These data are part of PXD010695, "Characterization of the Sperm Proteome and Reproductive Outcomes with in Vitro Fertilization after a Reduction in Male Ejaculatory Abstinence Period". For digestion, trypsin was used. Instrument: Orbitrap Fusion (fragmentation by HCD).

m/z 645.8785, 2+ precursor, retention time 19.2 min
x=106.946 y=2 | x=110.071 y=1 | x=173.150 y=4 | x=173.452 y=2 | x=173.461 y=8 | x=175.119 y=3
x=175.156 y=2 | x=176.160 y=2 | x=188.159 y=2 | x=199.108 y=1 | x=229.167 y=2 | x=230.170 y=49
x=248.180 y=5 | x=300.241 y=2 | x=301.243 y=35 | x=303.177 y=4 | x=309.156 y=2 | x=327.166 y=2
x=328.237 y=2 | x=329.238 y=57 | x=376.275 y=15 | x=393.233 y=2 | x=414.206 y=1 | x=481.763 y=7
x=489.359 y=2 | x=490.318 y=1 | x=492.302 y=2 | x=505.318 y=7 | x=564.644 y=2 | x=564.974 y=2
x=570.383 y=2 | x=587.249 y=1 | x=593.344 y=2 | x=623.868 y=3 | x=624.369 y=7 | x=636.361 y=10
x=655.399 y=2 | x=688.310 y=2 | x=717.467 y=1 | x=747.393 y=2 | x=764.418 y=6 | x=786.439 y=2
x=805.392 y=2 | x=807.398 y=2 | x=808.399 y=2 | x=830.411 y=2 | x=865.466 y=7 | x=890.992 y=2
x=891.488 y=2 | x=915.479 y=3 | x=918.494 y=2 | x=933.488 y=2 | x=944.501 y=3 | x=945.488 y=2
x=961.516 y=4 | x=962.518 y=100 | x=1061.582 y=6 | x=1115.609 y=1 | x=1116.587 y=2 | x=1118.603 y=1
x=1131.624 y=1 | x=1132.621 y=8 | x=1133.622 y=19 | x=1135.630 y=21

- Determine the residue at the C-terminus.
  Lysine, written K.

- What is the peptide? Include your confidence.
  (tmt)-VPTQMEK(tmt) [0.99]

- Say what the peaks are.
  internal PT: 199.108
whole tag: 230.170
a1: 301.243
internal PTQ-18: 309.156
internal PTQ: 327.166
b1: 329.238
y1: 376.275
y6^2+: 481.763
y2: 505.318
internal PTQME: 587.249
y3: 636.361
b4: 655.399
y4-17: 747.393
y4: 764.418
b5: 786.439
y5: 865.466
b6: 915.479
y6-18: 944.501
y6-17: 945.488
y6: 962.518

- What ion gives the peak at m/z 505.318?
  The peak at m/z 505.318 is the ion y2, which here means the last 2 residues (EK), charge 1+.

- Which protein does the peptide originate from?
  Calcium-binding tyrosine phosphorylation-regulated protein (CABYR, O75952), residues 95 to 101.